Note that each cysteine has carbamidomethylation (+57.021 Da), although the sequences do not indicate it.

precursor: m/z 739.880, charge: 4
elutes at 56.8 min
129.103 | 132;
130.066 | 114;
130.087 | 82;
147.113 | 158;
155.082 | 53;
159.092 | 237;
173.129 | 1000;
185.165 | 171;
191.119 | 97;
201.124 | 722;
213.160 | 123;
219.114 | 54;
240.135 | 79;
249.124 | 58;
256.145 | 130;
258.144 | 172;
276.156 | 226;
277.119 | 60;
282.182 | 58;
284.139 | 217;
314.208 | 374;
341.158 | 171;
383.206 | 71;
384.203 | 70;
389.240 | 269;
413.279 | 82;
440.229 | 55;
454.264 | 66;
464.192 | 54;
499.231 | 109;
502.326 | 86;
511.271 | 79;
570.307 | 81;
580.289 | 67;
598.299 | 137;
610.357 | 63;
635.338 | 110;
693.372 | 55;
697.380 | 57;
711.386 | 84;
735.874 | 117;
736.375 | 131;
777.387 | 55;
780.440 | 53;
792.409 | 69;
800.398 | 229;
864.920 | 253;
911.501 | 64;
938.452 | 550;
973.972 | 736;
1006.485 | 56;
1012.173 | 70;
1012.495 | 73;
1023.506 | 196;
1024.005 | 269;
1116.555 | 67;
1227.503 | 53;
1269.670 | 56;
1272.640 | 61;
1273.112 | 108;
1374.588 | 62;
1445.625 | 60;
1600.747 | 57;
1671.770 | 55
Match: SIIVSAGPWVAFEQSN(+0.98)FRGEMFILEK - 65%; else SIIVSAGPWVAFEQ(+0.98)SNFRGEMFILEK - 30%
Organism: Homo sapiens | Observed mass: 2955.491 Da
Explained peaks, assuming the first:
129.103,y1-H2O
130.087,y1-NH3
147.113,y1
155.082,internal GP
159.092,imm(W)
173.129,a2
185.165,internal IV-CO
191.119,internal AF-CO
201.124,b2
213.160,internal IV
219.114,internal AF
249.124,internal FE-CO
256.145,internal PW-CO
258.144,y2-H2O
276.156,y2
277.119,internal FE
284.139,internal PW
314.208,b3
383.206,internal PWV
389.240,y3
413.279,b4
440.229,internal GPWV
502.326,y4
610.357,b7-H2O
635.338,y10^2+
736.375,y12^2+
780.440,y6
800.398,y13^2+
864.920,y14^2+
911.501,b9
938.452,y15^2+
973.972,y16^2+
1023.506,y17^2+
1024.005,y17^2+ iso1
1116.555,y18^2+
1269.670,y10

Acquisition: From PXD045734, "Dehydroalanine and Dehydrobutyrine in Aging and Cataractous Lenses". This one is from Homo sapiens. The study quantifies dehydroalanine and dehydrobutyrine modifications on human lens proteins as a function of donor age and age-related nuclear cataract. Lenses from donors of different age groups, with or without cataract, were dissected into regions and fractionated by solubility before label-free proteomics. Conditions of this sample: material: lens fiber cells; extract: urea-insoluble fraction; lens region: outer nucleus. Proteolysis: trypsin. These are HCD spectra acquired on Q Exactive.